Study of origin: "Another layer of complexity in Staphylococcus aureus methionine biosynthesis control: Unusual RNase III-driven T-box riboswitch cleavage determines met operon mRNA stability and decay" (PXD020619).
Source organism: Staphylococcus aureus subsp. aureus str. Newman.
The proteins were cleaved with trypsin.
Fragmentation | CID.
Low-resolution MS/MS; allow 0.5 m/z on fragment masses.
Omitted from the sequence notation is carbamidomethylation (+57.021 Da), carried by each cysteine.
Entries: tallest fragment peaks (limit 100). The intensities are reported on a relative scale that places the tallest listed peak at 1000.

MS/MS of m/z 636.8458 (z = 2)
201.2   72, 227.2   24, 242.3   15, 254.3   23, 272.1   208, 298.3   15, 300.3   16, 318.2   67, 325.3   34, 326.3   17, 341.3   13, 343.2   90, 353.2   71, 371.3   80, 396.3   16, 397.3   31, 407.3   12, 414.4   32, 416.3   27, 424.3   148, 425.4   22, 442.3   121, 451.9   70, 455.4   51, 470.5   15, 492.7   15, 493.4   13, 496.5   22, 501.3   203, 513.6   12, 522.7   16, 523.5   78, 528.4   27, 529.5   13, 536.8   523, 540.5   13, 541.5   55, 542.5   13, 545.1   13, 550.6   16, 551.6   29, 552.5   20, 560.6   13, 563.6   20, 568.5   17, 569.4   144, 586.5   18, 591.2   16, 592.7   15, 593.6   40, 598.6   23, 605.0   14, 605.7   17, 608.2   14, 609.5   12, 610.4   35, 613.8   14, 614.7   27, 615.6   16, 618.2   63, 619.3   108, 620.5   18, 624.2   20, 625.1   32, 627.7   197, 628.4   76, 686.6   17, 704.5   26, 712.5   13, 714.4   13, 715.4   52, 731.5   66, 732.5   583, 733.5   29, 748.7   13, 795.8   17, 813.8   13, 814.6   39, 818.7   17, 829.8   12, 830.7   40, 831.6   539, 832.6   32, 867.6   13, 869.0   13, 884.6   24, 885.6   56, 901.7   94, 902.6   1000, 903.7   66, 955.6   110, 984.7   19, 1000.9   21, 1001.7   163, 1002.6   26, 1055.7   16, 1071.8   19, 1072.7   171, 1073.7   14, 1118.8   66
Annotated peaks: 902.6 is y7 | 732.5 is y5 | 831.6 is y6 | 536.8 is y9²⁺ | 272.1 is b3 | 501.3 is y8²⁺ | 627.7 is p-H2O²⁺ | 1072.7 is y9 | 1001.7 is y8 | 424.3 is b5-H2O | 569.4 is y4 | 442.3 is b5 | 955.6 is b9 | 343.2 is a4 | 371.3 is b4 | 523.5 is b6-H2O | 201.2 is b2 | 451.9 is y7²⁺ | 318.2 is y2 | 1118.8 is b10 | 903.7 is y7 M+1 | 885.6 is y7-NH3 | 541.5 is b6 | 715.4 is y5-NH3 | 455.4 is y3 | 593.6 is y10²⁺ | 414.4 is a5 | 832.6 is y6 M+1 | 733.5 is y5 M+1 | 416.3 is y6²⁺ | 704.5 is b7 | 1002.6 is y8 M+1 | 884.6 is y7-H2O | 254.3 is b3-H2O | 425.4 is b5-H2O M+1 | 1073.7 is y9 M+1 | 542.5 is b6 M+1
Best candidate: SLAVAVYNHYK[+8.0142] - 99%
Elemental formula: C53[13C]6H89N13[15N]2O16
Calculated mass: 1271.6754 Da
Bond coverage: 10 of 10
Precursor neutral mass: 1271.677 Da
Order taken from the database: none